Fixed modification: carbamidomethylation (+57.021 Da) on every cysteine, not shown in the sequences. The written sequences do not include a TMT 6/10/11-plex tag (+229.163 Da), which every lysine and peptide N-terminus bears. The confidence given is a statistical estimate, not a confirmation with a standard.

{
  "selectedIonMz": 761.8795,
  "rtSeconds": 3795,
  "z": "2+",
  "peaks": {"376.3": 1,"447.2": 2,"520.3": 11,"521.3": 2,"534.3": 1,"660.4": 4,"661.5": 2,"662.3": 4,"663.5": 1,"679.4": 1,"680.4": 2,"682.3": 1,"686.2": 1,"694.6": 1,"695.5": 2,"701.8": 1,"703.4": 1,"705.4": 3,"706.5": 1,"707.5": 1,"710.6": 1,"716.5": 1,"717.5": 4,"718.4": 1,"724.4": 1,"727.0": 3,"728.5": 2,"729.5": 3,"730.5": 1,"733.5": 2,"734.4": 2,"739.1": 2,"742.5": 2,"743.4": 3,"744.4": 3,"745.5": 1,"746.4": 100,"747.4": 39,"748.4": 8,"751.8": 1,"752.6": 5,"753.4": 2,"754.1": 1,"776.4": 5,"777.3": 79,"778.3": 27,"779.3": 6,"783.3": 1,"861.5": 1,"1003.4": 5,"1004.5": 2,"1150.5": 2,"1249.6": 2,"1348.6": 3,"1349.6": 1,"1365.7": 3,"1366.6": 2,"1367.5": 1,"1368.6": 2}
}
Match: GCSQDPEFVVR (firm)
Molecular formula: C62[13C]4H104N17[15N]O21S
Calculated mass: 1521.7449 Da
Error: -0.3 ppm
Share of listed intensity explained: 74%
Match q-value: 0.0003
Residues whose order the peaks leave open: G1-Q4, P6-E7
Peak assignments: 746.4 y6 | 777.3 b5 | 747.4 y6 isotope | 778.3 b5 isotope | 520.3 y4 | 1003.4 b7 | 662.3 b4 | 1348.6 b10 | 729.5 y6-NH3 | 1004.5 b7 isotope | 1150.5 b8 | 521.3 y4 isotope | 663.5 b4 isotope | 730.5 y6-NH3 isotope | 1349.6 b10 isotope

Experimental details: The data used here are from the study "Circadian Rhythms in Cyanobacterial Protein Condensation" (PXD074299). Species of origin: Synechococcus elongatus PCC 7942 = FACHB-805. The sample: strain: PCC 7942; time: dawn; extract: insoluble pellet fraction. Digestion enzyme: trypsin. The instrument was Orbitrap Fusion Lumos, and the fragmentation method was CID. Fragment masses are of low resolution, good to about 0.5 m/z.